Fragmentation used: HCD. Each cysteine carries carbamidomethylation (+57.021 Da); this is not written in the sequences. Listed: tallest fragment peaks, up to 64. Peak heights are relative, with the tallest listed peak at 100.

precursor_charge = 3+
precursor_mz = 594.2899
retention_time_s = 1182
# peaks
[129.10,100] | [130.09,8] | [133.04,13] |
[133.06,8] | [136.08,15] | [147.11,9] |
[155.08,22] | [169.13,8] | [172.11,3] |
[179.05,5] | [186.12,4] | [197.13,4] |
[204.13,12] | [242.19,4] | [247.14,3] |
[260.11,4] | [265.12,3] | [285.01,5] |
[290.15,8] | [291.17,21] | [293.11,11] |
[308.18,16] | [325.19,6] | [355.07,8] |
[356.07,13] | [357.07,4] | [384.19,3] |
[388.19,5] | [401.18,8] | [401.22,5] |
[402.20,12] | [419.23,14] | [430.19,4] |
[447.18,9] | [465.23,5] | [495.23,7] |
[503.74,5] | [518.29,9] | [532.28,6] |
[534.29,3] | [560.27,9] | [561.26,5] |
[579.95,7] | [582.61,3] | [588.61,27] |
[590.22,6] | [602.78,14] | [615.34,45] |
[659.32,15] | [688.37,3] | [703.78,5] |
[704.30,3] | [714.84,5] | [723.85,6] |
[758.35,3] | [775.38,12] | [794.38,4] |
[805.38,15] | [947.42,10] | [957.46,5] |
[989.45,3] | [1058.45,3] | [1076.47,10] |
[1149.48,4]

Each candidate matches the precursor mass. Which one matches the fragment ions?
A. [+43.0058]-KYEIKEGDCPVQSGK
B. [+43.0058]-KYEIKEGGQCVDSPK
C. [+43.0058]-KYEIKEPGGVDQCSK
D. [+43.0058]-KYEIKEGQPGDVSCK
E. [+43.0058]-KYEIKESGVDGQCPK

Best fit: A
b and y ions that find a matching peak: 17 for A, 8 for B, 8 for C, 8 for D and 10 for E.

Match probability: 99%
Assignments:
ion	m/z
y1	147.11
y2	204.13
y3	291.17
y4	419.23
y5	518.29
y6	615.34
y6^2	308.18
y7	775.38
y7^2	388.19
y9	947.42
y10	1076.47
y11^2	602.78
y12^2	659.32
y13^2	723.85
y14^2	805.38
b1	172.11
b8^2	503.74
y1-H2O	129.10
y1-NH3	130.09
y2-H2O	186.12
y4-H2O	401.22
y4-NH3	402.20
y7-NH3	758.35
y10-H2O	1058.45
y13-H2O^2	714.84
b3-NH3	447.18
b4-NH3	560.27
b5-NH3	688.37
b8-NH3	989.45
b8-NH3^2	495.23
b9-NH3	1149.48
prec-NH3^3	588.61
internal PV-CO	169.13
internal PV	197.13
internal IK	242.19
internal YE-CO	265.12
internal YE	293.11
internal PVQ	325.19
internal KEGD	430.19
internal YEIK	534.29
imm C(cam)	133.04
imm Y	136.08